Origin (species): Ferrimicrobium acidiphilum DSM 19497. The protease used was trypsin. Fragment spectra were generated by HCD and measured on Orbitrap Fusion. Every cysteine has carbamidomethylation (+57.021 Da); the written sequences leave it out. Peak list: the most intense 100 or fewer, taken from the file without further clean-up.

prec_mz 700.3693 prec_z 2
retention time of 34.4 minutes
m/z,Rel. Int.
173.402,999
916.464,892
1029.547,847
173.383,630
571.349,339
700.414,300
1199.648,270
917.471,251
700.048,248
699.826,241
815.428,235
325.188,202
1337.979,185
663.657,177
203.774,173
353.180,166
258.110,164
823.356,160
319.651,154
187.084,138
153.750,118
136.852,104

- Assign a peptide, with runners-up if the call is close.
  EAGLLTEN[+0.9840]PDLVK (0.95)

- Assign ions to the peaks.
  y5: 571.35
y7: 815.43
y8: 916.46
y9: 1029.55
y11: 1199.65
b3: 258.11
b4-H2O: 353.18
y8 isotope: 917.47

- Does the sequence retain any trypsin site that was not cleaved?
  The peptide contains none.

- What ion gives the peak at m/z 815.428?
  The ion y7 accounts for m/z 815.428: the last 7 residues (ENPDLVK), charge 1+.